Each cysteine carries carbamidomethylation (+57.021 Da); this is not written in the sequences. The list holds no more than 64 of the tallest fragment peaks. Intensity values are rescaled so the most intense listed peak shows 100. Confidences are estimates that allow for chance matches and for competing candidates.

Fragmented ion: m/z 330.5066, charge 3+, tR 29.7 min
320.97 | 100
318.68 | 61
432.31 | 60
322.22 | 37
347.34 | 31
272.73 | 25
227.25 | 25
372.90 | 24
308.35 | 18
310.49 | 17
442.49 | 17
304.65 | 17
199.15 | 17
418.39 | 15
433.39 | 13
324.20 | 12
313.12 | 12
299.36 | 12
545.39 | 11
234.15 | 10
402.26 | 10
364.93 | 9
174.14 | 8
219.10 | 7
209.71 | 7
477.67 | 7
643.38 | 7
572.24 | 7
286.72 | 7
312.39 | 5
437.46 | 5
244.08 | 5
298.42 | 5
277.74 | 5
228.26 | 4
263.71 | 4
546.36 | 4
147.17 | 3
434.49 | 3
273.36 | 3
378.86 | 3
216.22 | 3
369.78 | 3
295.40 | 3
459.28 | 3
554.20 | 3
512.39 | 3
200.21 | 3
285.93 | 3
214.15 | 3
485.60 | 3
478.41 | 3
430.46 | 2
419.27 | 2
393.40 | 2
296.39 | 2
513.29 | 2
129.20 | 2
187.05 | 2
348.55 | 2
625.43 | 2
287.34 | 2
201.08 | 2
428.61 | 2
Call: DAHTFALSK
Estimated probability: 0.99
Mods: none
Chemical formula: C44H68N12O14
Monoisotopic mass: 988.4978 Da
Bonds covered: 6 of 8
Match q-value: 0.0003
Organism: Mus musculus
Measured neutral mass: 988.498 Da
Peak assignments: y1 147.17 | y2 234.15 | y3 347.34 | y3 2+ 174.14 | y4 418.39 | y7 2+ 402.26 | b2 187.05 | b3 324.20 | b5 572.24 | b6 643.38 | y2-H2O 216.22 | y4 M+1 419.27

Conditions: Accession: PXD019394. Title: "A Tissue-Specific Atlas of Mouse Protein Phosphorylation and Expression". Species of origin: Mus musculus. The sample: run type: fraction series; material: brain; extract: whole proteome, in-gel tryptic digest; fraction: 3. Proteolysis: trypsin. Tandem mass spectra were obtained on LTQ Orbitrap by means of CID fragmentation. Fragment tolerance: 0.5 m/z.